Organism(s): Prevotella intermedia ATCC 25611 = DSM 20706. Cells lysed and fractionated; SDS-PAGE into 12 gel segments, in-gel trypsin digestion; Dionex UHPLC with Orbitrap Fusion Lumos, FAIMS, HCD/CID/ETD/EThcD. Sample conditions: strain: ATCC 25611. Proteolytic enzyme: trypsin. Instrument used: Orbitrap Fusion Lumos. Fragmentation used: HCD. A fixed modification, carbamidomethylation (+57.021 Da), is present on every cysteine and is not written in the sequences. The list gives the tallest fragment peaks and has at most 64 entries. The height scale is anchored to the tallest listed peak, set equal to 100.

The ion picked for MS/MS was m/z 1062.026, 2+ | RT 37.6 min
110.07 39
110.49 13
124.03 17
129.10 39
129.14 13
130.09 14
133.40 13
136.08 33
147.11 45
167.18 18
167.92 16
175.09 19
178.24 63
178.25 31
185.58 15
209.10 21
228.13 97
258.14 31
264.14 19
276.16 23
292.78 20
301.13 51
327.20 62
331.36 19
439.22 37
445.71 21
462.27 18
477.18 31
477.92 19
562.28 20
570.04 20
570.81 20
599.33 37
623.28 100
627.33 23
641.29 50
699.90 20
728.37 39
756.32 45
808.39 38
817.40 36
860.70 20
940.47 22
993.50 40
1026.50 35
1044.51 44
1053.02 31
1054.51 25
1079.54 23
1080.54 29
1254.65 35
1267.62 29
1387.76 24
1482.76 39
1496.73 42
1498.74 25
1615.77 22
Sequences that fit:
- LNVYHTQTSPLIDW(ox)YEK: 0.90
Mods: oxidation on W14
Elemental formula: C98H143N23O30
Explained intensity: 66%
Cleavages seen: 13 of 16
From protein: Adenylate kinase (adk, A0A0H5B5V6)
Protein positions: 147-163
Species: Prevotella intermedia
Precursor neutral mass: 2122.037 Da
Ions assigned: 110.07 imm H, 129.10 y1-H2O, 130.09 y1-NH3, 136.08 imm Y, 147.11 y1, 228.13 b2, 258.14 y2-H2O, 276.16 y2, 301.13 int(YH), 327.20 b3, 439.22 y3, 562.28 b10-H2O(2+), 599.33 a5, 623.28 y4-H2O, 627.33 b5, 641.29 y4, 728.37 b6, 756.32 y5, 808.39 y13-H2O(2+), 817.40 y13(2+), 1026.50 b9-H2O, 1044.51 b9, 1053.02 p-H2O(2+), 1079.54 y8, 1080.54 y8+i, 1254.65 b11, 1267.62 y10, 1482.76 b13, 1496.73 y12, 1615.77 y13-H2O